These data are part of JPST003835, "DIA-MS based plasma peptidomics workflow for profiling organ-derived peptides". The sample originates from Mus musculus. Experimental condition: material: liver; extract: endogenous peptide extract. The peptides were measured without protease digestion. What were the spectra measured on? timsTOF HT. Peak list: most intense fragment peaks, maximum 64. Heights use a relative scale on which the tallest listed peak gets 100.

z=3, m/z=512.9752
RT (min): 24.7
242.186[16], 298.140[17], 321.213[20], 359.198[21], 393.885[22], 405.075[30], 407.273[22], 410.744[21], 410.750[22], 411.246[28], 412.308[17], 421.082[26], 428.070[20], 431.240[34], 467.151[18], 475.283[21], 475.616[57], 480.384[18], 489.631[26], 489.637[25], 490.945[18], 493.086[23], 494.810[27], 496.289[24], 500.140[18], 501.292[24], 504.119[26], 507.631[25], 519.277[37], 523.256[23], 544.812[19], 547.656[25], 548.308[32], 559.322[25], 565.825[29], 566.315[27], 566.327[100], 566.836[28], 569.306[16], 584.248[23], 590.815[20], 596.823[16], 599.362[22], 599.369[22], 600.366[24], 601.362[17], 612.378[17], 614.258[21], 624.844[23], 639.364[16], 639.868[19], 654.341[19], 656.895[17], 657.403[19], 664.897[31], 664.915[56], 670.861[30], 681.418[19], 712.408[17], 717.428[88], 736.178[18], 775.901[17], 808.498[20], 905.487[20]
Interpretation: AHKLRVDPVNFKL (confidence 90%)
Monoisotopic mass: 1535.8936 Da
Mass error: +6.6 ppm
Share of listed intensity explained: 16%
Precursor neutral mass: 1535.904 Da
Residues the ladder does not order: A1-H2, K3-D7, P8-N10, K12-L13
Ion assignments: 242.186 = y(2)-H2O, 407.273 = y(3), 410.744 = b(7) 2+, 565.825 = b(10) 2+, 639.364 = b(11) 2+, 639.868 = b(11) 2+ isotope, 664.915 = y(11) 2+, 717.428 = y(6)